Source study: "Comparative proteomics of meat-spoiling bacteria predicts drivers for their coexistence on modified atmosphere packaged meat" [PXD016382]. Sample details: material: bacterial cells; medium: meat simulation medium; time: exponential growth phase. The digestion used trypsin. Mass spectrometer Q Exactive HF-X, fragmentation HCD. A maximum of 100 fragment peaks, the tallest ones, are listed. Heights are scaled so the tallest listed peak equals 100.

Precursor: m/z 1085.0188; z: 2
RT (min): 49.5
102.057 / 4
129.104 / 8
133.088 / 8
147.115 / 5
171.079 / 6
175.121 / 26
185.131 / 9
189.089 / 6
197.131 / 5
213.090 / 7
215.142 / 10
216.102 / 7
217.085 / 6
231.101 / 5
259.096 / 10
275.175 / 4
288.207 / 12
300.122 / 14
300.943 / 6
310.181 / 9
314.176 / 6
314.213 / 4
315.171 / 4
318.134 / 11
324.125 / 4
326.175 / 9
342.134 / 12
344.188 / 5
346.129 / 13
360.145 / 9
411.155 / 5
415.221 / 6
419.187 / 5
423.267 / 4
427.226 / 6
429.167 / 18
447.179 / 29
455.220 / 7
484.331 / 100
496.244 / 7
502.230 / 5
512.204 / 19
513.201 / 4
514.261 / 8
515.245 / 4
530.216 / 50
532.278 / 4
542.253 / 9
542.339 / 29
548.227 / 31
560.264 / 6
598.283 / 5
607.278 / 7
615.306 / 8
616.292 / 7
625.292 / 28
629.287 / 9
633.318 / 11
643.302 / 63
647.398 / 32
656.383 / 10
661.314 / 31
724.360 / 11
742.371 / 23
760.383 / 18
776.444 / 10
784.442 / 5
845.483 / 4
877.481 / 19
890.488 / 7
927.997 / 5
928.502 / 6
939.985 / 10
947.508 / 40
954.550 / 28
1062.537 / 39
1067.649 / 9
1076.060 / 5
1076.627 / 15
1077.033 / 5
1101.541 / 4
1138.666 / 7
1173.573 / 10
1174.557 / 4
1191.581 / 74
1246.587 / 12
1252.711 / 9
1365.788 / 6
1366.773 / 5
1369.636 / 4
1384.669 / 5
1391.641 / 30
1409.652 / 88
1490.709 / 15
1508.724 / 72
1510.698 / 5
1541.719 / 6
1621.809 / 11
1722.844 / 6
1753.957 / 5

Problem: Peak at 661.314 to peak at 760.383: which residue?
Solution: Taking the difference yields 99.069, in agreement with valine (V), residue mass 99.068.

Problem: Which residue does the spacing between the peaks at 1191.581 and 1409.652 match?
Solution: Observed difference: 218.071. Matching residue: tryptophan (W) with dioxidation. Residue mass: 218.069.

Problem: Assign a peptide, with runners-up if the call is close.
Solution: TSEETIVW(+31.99)EDGNEYPVIR [probable]

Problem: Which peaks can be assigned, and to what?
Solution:
ion	m/z
imm. E	102.057
b2-H2O	171.079
y1	175.121
b2	189.089
PV internal	197.131
ET-H2O internal	213.090
TI internal	215.142
SE internal	217.085
ET internal	231.101
EE internal	259.096
y2	288.207
b3-H2O	300.122
TIV internal	314.213
b3	318.134
ETI-H2O internal	326.175
EET-H2O internal	342.134
ETI internal	344.188
SEE internal	346.129
EET internal	360.145
a4	419.187
b4-H2O	429.167
b4	447.179
y4	484.331
b5-H2O	530.216
b5	548.227
a6	633.318
b6-H2O	643.302
y5	647.398
b6	661.314
b7-H2O	742.371
b7	760.383
y6	776.444
y7	890.488
y8	947.508
y9	1062.537
y10-H2O	1173.573
y10-NH3	1174.557
y10	1191.581
y11-H2O	1391.641
y11	1409.652
y12-H2O	1490.709
y12	1508.724
y13	1621.809
y14	1722.844

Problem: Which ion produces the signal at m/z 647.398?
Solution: The peak at m/z 647.398 belongs to y5, i.e. the last 5 residues (YPVIR), charge 1+.

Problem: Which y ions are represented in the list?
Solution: y1, y2, y4, y5, y6, y7, y8, y9, y10, y11, y12, y13 and y14.

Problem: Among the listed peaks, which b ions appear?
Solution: b2, b3, b4, b5, b6 and b7.